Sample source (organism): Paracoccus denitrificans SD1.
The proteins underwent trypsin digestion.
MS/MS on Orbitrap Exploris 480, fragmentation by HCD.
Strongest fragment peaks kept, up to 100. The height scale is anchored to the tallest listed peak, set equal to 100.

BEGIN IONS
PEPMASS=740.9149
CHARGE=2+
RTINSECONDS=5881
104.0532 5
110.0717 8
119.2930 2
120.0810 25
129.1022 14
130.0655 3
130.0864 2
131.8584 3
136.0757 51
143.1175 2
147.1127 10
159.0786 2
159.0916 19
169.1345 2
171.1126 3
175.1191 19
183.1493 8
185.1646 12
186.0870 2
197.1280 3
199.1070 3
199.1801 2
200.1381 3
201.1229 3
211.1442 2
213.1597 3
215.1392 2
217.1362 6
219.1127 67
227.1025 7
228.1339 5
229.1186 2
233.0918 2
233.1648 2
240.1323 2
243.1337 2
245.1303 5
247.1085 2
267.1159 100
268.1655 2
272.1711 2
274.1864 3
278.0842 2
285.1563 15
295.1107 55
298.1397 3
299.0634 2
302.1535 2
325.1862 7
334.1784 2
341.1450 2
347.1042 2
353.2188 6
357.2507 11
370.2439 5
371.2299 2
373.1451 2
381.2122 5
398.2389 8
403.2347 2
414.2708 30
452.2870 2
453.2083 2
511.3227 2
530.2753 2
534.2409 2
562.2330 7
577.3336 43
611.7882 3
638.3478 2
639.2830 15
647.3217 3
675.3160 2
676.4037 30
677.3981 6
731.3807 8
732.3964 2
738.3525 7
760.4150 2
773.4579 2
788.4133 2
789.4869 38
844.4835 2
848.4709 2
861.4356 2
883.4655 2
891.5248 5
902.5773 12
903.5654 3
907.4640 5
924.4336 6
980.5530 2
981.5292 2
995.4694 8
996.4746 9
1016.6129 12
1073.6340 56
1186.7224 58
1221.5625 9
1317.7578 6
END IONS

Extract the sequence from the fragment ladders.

Precursor m/z 740.9149 at 2+ works out to 1479.815 Da neutral mass.

From a start of water plus a proton (19.018), the y ions read from the C-terminal end:
y1 147.1127: +128.0949 = K
y3 357.2507: +210.1380 = a gap that fits L/I + P (order open)
y4 414.2708: +57.0201 = G
y5 577.3336: +163.0628 = Y
y6 676.4037: +99.0701 = V
y7 789.4869: +113.0832 = L/I
y8 902.5773: +113.0904 = L/I
y9 1016.6129: +114.0356 = N
y10 1073.6340: +57.0211 = G
y11 1186.7224: +113.0884 = L/I
y12 1317.7578: +131.0354 = M
Spacing between the final y ion and MH+: 163.06 = Y

From these steps alone: YMLGNLLVYG[gap 210.1380]K. Read L as L or I.

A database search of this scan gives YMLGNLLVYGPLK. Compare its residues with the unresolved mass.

210.1380 = PL (calculated 210.137)
Whole peptide: calculated 1479.816 Da, measured 1479.815.

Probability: 0.99
Explained peaks: [(104.0532, "immonium M"), (129.1022, "y1-H2O"), (130.0864, "y1-NH3"), (136.0757, "immonium Y"), (143.1175, "int. LG-CO"), (147.1127, "y1"), (171.1126, "int. LG"), (183.1493, "int. PL-CO"), (185.1646, "int. LV-CO"), (200.1381, "int. NL-CO"), (211.1442, "int. PL"), (213.1597, "int. LV"), (217.1362, "int. ML-CO"), (228.1339, "int. NL"), (245.1303, "int. ML"), (267.1159, "a2"), (268.1655, "int. GPL"), (285.1563, "int. LGN"), (295.1107, "b2"), (302.1535, "int. MLG"), (357.2507, "y3"), (398.2389, "int. LGNL"), (414.2708, "y4"), (562.2330, "b5-NH3"), (577.3336, "y5"), (675.3160, "b6-NH3"), (676.4037, "y6"), (732.3964, "p-NH3^2+"), (789.4869, "y7"), (902.5773, "y8"), (1016.6129, "y9"), (1073.6340, "y10"), (1186.7224, "y11"), (1317.7578, "y12")]